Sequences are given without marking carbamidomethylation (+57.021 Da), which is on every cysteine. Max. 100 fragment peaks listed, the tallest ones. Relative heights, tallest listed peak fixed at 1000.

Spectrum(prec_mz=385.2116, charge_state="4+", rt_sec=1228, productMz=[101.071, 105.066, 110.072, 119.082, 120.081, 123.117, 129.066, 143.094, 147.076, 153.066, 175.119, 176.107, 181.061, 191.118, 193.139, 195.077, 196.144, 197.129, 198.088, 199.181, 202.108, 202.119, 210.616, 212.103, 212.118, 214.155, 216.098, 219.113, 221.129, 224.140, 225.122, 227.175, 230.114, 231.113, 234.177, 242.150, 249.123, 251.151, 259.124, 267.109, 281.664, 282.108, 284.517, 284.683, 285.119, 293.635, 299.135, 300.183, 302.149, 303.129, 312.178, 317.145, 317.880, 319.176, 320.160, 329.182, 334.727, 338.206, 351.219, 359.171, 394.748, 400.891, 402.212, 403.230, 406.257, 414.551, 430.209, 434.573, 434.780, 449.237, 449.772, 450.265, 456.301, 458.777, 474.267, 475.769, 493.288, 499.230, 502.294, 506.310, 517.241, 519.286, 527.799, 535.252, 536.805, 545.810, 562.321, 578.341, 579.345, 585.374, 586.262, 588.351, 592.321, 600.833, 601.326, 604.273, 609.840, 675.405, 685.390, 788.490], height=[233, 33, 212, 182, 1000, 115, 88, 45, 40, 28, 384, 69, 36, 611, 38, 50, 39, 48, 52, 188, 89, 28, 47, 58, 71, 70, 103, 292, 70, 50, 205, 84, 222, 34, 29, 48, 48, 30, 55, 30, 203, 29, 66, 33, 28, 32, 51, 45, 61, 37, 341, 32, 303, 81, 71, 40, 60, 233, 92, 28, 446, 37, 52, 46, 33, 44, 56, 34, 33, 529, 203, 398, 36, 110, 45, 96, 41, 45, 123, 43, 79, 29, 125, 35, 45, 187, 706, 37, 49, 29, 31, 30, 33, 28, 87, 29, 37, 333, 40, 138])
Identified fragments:
175.119	y1 +R
312.178	y2 +H
449.237	y3 +H
225.122	y3++
562.321	y4 +L
281.664	y4++
675.405	y5 +I
338.206	y5++
788.490	y6 +L
394.748	y6++
458.777	y7++ +Q
502.294	y8++ +S
545.810	y9++ +S
609.840	y10++ +Q
219.113	b2 +AF
320.160	b3 +T
535.252	b5 +QS
450.265	y7-NH3++
493.288	y8-H2O++
536.805	y9-H2O++
600.833	y10-H2O++
601.326	y10-NH3++
302.149	b3-H2O
430.209	b4-H2O
517.241	b5-H2O
604.273	b6-H2O
191.118	a2
198.088	int. QS-H2O
199.181	int. LI-CO
202.119	int. TQ-CO
212.103	int. TQ-H2O
214.155	int. QL-CO
216.098	int. QS
221.129	int. FT-CO
227.175	int. LI
230.114	int. TQ
231.113	int. FT-H2O
242.150	int. QL
249.123	int. FT
251.151	int. LH
285.119	int. QSS-H2O
299.135	int. TQS-H2O
303.129	int. QSS
317.145	int. TQS
329.182	int. SQL
101.071	imm Q
110.072	imm H
120.081	imm F
Candidate: AFTQSSQLILHHR
Assignment confidence: 0.99
PTMs: none | Formula: C68H108N22O19 | Monoisotopic mass: 1536.8161 Da | Mass error: +0.8 ppm | Share of listed intensity explained: 73% | Backbone bonds with an ion: 11 of 12 | Source protein: Zinc finger protein 420 (ZNF420, Q8TAQ5) | Residues: 203-215 | Organism: Homo sapiens | Precursor neutral mass: 1536.817 Da | Residues the ladder does not order: A1-F2

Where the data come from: Sample: Homo sapiens. Conditions of this sample: strain: U2OS; material: cells; method: Q Exactive HF; fraction: F6. The proteins underwent trypsin digestion. Fragmentation used: HCD.